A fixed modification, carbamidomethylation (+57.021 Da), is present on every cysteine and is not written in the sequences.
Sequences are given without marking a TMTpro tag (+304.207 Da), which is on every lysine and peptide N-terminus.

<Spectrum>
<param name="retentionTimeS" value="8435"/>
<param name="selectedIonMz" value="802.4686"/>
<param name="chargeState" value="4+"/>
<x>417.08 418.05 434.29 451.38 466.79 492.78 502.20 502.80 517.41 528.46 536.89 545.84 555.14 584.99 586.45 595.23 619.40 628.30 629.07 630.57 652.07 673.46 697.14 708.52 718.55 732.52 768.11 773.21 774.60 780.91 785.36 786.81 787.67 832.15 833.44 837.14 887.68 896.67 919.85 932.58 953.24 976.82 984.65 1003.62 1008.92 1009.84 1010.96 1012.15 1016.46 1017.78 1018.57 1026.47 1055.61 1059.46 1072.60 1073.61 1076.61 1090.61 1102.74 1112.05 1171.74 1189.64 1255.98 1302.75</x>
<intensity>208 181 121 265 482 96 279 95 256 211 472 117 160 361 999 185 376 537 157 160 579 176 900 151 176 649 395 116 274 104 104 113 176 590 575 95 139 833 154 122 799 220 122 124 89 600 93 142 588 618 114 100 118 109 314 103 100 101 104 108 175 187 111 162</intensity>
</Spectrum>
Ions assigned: y1 +K 451.38 | y3 +TK 984.65 | y4 +A 1055.61 | y4²⁺ 528.46 | y5²⁺ +L 584.99 | y6 +S 1255.98 | y7²⁺ +H 697.14 | y8²⁺ +A 732.52 | y9²⁺ +A 768.11 | y11²⁺ +AG 832.15 | y12²⁺ +E 896.67 | y13²⁺ +L 953.24 | y14²⁺ +L 1009.84 | y15²⁺ +V 1059.46 | y16²⁺ +S 1102.74 | b1 +E 434.29 | b3 +GQ 619.40 | b4 +V 718.55 | b5 +D 833.44 | b6 +V 932.58 | b7 +A 1003.62 | b8 +S 1090.61 | b9 +V 1189.64 | b10 +L 1302.75 | b11²⁺ +L 708.52 | b12²⁺ +E 773.21 | b14²⁺ +AG 837.14 | b17²⁺ +AAH 976.82 | b19²⁺ +SL 1076.61 | b20²⁺ +A 1112.05 | b8-H2O 1072.60 | b9-H2O 1171.74
Proposed sequence: EGQVDVASVLLEAGAAHSLATKK, high, 99%
Molecular formula: C123[13C]21H243N31[15N]6O43 | Precursor mass error: -1.2 ppm | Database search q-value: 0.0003 | Protein: Ankyrin-2 (ANK2, Q01484) | Organism: Homo sapiens | Observed mass: 3205.845 Da

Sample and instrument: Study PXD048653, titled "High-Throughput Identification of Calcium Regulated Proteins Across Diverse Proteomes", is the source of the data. The sample was sourced from Homo sapiens. Sample conditions: strain: HEK293T; material: cell lysate, soluble fraction after heating; treatment: thermal gradient 42-62 °C (PISA); fraction: 2. Proteins were subjected to digestion with trypsin. Fragment spectra were generated by CID and measured on Orbitrap Eclipse. Expect fragment mass errors of up to 0.5 m/z.